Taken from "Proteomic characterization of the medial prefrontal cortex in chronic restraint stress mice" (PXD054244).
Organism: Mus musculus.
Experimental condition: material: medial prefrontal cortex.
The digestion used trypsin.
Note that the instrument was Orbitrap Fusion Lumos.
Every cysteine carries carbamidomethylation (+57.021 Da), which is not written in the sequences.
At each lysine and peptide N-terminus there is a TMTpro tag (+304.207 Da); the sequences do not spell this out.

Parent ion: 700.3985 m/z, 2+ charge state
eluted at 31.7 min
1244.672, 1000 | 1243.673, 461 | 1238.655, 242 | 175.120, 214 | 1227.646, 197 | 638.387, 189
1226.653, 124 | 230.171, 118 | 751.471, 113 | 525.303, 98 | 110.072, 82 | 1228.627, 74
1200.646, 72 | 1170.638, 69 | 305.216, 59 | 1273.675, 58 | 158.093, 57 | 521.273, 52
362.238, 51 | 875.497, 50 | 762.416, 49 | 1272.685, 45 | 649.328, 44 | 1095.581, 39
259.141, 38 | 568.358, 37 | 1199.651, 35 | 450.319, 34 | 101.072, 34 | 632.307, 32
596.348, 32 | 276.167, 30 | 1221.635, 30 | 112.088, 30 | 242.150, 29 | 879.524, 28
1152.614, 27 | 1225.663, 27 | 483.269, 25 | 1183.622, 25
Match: GYLLQGSTTR
Match confidence: 0.99
PTMs: only the fixed ones
Formula: C55[13C]7H103N15[15N]2O19
Theoretical neutral mass: 1398.7792 Da
Precursor mass error: +2.3 ppm
Bond coverage: 7 of 9
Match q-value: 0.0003
From protein: CUB and Sushi multiple domains 2 (Csmd2, V9GX34)
Protein's organism: Mus musculus
Neutral mass: 1398.782 Da
Stretches of unproven order: G6-T8
Fragment ions:
| m/z | ion |
|---|---|
| 175.120 | y1 |
| 276.167 | y2 |
| 521.273 | y5 |
| 649.328 | y6 |
| 762.416 | y7 |
| 875.497 | y8 |
| 362.238 | b1 |
| 525.303 | b2 |
| 638.387 | b3 |
| 751.471 | b4 |
| 879.524 | b5 |
| 1225.663 | b9 |
| 158.093 | y1-17 |
| 259.141 | y2-17 |
| 632.307 | y6-17 |
| 101.072 | immonium Q |
| 112.088 | immonium R-17 |
| 305.216 | cleaved tag |